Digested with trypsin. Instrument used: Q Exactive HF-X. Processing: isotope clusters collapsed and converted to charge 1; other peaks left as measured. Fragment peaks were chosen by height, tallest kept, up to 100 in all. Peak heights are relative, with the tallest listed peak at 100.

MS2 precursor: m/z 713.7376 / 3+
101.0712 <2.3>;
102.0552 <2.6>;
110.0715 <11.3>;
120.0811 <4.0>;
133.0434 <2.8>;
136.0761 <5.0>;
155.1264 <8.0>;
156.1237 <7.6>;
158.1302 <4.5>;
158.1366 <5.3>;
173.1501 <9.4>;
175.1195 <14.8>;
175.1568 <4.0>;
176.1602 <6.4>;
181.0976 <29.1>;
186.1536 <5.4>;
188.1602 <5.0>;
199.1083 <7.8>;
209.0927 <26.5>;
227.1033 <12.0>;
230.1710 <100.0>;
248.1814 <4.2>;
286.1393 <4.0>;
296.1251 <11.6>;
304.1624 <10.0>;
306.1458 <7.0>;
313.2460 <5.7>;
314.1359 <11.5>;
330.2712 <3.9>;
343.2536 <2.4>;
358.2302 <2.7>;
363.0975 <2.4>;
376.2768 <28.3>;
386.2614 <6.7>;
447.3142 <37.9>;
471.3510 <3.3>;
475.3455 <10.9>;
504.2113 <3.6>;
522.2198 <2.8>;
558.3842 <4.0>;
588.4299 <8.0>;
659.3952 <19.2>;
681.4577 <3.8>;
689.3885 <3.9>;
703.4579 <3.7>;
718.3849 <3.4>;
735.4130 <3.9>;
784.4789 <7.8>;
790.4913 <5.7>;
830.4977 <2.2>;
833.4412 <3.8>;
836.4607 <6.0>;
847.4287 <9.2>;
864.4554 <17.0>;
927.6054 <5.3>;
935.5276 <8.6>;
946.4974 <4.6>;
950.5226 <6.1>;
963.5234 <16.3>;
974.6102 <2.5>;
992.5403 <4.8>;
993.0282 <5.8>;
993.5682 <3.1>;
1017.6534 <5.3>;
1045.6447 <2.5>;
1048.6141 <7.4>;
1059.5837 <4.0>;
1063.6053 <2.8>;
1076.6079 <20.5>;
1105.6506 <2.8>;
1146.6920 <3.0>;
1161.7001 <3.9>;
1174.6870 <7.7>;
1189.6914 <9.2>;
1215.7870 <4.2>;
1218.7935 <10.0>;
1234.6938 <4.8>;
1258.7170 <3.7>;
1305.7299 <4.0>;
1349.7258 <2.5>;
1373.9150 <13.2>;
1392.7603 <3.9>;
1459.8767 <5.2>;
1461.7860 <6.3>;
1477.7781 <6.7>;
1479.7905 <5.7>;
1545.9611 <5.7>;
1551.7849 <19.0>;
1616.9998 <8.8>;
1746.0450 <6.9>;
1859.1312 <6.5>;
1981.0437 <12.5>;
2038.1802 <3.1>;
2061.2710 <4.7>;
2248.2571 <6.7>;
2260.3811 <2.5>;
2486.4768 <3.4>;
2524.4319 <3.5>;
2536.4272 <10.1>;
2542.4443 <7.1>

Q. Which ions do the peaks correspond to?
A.
376.2768,y1 +K[+229.1629]
475.3455,y2 +V
588.4299,y3 +L
703.4579,y4 +D
790.4913,y5 +S
950.5226,y6 +C[+57.0215]
1063.6053,y7 +L
735.4130,b4
864.4554,b5 +E
963.5234,b6 +V
1076.6079,b7 +L
1189.6914,b8 +L
1349.7258,b9 +C[+57.0215]
1551.7849,b11 +SD
718.3849,b4-NH3
847.4287,b5-NH3
946.4974,b6-NH3
1059.5837,b7-NH3
836.4607,a5
935.5276,a6
1048.6141,a7
1161.7001,a8
363.0975,internal-C[+57.0215]SD
102.0552,E immonium
110.0715,H immonium
133.0434,C(cam) immonium
230.1710,intact tag

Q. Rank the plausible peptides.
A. [+229.1629]-DRPHEVLLC[+57.0215]SDLVK[+229.1629]
Probability: 99%

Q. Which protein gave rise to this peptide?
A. MICOS complex subunit MIC25 (CHCHD6, Q9BRQ6), residues 210 to 223.

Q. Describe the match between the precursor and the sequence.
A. Compared with the calculated m/z (713.7381), the error amounts to -0.6 ppm.